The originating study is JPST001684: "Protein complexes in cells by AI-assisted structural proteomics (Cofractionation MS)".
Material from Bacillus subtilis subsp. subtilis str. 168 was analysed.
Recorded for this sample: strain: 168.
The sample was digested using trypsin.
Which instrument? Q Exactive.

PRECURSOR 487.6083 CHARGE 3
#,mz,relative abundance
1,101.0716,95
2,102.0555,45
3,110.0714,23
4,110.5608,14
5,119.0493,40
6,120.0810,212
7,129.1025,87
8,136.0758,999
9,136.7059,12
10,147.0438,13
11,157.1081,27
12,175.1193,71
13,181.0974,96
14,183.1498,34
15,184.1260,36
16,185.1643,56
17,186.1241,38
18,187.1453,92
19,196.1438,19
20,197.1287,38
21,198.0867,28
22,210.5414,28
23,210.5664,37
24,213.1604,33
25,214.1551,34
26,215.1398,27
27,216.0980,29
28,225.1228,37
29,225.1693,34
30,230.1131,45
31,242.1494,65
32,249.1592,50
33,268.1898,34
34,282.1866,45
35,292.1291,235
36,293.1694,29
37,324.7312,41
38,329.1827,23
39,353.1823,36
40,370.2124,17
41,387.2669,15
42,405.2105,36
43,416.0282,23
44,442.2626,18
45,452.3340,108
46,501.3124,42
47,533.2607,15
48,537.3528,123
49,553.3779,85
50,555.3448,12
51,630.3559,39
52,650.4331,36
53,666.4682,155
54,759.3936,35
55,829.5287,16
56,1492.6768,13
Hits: {"VITQLFEENLVR": "90%"}
Modifications: none
Precursor error: -0.3 ppm
Matched intensity: 19%
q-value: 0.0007
Protein match: DNA ligase (ligA, O31498)
Protein positions: 453-464
Measured neutral mass: 1459.803 Da
Order taken from the database: V1-I2, T3-Q4, L10-V11
Ion assignments: imm(F) 120.0810, imm(Q) 101.0716, y1 175.1193, a2 185.1643, imm(E) 102.0555, y4 501.3124, y5 630.3559, y6 759.3936, b2 213.1604, y1-H2O 157.1081, b4 442.2626, y3 387.2669, b5 555.3448